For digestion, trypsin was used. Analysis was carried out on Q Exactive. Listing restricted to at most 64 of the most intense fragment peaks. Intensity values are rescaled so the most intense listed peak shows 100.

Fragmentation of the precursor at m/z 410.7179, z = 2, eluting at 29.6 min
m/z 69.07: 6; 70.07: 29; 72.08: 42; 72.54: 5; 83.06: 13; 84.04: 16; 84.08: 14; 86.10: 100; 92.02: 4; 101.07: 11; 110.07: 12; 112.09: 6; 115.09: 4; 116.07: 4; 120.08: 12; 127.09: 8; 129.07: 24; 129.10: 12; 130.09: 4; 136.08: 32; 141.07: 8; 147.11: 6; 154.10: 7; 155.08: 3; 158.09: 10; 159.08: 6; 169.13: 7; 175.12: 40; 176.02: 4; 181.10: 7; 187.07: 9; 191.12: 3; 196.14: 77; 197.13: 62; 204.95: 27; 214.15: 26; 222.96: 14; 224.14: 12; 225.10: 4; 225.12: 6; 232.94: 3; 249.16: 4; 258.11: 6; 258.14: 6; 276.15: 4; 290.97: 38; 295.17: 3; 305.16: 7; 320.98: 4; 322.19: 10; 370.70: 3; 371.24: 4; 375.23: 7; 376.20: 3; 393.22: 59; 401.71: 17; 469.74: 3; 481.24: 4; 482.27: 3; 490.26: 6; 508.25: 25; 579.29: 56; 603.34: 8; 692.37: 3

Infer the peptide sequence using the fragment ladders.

From precursor m/z 410.7179 and charge 2+, the neutral mass comes to 819.421 Da.

Reading from the C-terminal end, the y series starts at water plus a proton (19.018):
y1 175.12: +156.10 = R
y2 322.19: +147.07 = F
y3 393.22: +71.03 = A
y4 508.25: +115.03 = D
y5 579.29: +71.04 = A
y6 692.37: +113.08 = L/I
End of the y ladder to MH+: 128.06 = Q

So the match is QIADAFR, and its mass works out to 819.424 Da. The steps do not tell L from I, so the letters chosen there are not shown by the ladders.

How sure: 99%
Peak assignments: y1 +R = 175.12, y2 +F = 322.19, y3 +A = 393.22, y4 +D = 508.25, y5 +A = 579.29, y6 +I = 692.37, y1-NH3 = 158.09, y2-NH3 = 305.16, y3-NH3 = 376.20, b2-H2O = 224.14, b2-NH3 = 225.12, b3-H2O = 295.17, b5-H2O = 481.24, a1 = 101.07, a2 = 214.15, precursor-H2O++ = 401.71, AD-CO internal = 159.08, AD internal = 187.07, ADA internal = 258.11, Imm-Q-NH3 = 84.04, Imm-L/I = 86.10, Imm-R-NH3 = 112.09, Imm-F = 120.08